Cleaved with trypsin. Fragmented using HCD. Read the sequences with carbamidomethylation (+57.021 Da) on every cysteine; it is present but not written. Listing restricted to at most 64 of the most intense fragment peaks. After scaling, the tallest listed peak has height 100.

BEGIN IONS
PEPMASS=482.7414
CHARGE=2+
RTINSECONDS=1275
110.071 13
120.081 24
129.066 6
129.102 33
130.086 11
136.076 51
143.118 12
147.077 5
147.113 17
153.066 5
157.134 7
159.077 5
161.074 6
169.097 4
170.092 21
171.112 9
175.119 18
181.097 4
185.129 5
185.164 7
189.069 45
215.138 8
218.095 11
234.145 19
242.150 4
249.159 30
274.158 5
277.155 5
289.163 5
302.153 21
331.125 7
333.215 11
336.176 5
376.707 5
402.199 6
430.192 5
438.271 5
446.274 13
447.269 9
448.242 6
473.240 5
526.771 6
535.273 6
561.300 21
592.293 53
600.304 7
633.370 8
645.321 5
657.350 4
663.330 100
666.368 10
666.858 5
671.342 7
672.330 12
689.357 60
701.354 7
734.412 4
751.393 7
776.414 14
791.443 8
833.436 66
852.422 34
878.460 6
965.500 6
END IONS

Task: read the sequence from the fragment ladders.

Neutral precursor mass: 963.468 Da, from m/z 482.7414 at charge 2+.

y series, reading in from the C-terminus, initial value water plus a proton (19.018):
y1 147.113: +128.095 = K
y2 234.145: +87.032 = S
y3 333.215: +99.070 = V
y4 448.242: +115.027 = D
y5 535.273: +87.031 = S
y6 592.293: +57.020 = G
y7 663.330: +71.037 = A
y8 776.414: +113.084 = L/I
y9 833.436: +57.022 = G
Subtract the last y ion from the whole peptide (MH+): 131.04 = M

b ions: N-terminus first, starting mass one proton (1.007):
b2 189.069: +188.062 = a mass that would fit G + M, or S + T
b3 302.153: +113.084 = L/I

Peptide match MGIAGSDVSK; calc. mass 963.470 Da. The masses do not tell L from I, so that choice is not read from the ladders.

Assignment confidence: 0.99
Identified fragments:
129.066: internal-AG
129.102: y1-H2O
130.086: y1-NH3
143.118: internal-GI-CO
147.113: y1
157.134: internal-IA-CO
161.074: a2
171.112: internal-GI
185.129: internal-IA
189.069: b2
234.145: y2
242.150: internal-GIA
274.158: a3
302.153: b3
331.125: internal-AGSD
333.215: y3
448.242: y4
535.273: y5
592.293: y6
645.321: y7-H2O
663.330: y7
776.414: y8
833.436: y9